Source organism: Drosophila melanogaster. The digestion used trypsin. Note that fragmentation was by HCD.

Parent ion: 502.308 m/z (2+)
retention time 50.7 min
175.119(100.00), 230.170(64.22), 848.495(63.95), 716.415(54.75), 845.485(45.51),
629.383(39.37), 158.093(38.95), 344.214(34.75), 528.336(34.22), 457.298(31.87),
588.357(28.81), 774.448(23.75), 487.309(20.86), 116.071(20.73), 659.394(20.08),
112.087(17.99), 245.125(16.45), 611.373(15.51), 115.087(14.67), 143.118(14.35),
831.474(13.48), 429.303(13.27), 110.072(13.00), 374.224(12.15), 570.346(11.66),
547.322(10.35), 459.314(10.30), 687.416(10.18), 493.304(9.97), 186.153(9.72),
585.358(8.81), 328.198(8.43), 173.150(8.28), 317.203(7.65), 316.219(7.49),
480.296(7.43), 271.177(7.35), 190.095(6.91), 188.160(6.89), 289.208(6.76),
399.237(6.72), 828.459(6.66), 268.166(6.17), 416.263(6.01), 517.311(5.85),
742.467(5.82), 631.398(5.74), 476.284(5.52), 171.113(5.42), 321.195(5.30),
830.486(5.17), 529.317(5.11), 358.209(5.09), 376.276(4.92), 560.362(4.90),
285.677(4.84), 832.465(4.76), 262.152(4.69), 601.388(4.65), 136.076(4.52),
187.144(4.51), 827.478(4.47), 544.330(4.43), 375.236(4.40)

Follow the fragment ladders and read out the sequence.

Converting the precursor at m/z 502.308 (2+) to neutral mass gives 1002.601 Da.

Stepping through the y ions from the C-terminus, beginning from water plus a proton (19.018):
y1 175.119: +156.101 = R
y2 262.152: +87.033 = S
y3 375.236: +113.084 = L/I
y4 476.284: +101.048 = T
y5 547.322: +71.038 = A
MH+ exceeds the last y ion by 456.29, corresponding to a gap, perhaps A + R, or L/I + N, or Q + V, after taking off the terminal +229.16

Beginning at a proton (1.007), read the b ions from the N-terminus:
b1 344.214: +343.207 = N with the terminal +229.16
b2 457.298: +113.084 = L/I
b3 528.336: +71.038 = A
b4 629.383: +101.047 = T
b5 742.467: +113.084 = L/I
Delta mass, final b ion to full peptide (MH+ minus water): 243.13 = a gap, perhaps R + S

Peptide: (tmt)-NIATLSR | calculated mass: 1002.602 Da. These steps cannot tell L from I.

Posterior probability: 0.99
Ions assigned: 175.119 = y1, 230.170 = cleaved tag, 629.383 = b4, 158.093 = y1-NH3, 344.214 = b1, 528.336 = b3, 457.298 = b2, 112.087 = immonium R-NH3, 245.125 = y2-NH3, 611.373 = b4-H2O, 429.303 = a2, 547.322 = y5, 493.304 = precursor-H2O^2, 316.219 = a1, 742.467 = b5, 476.284 = y4, 358.209 = y3-NH3, 262.152 = y2, 601.388 = a4, 375.236 = y3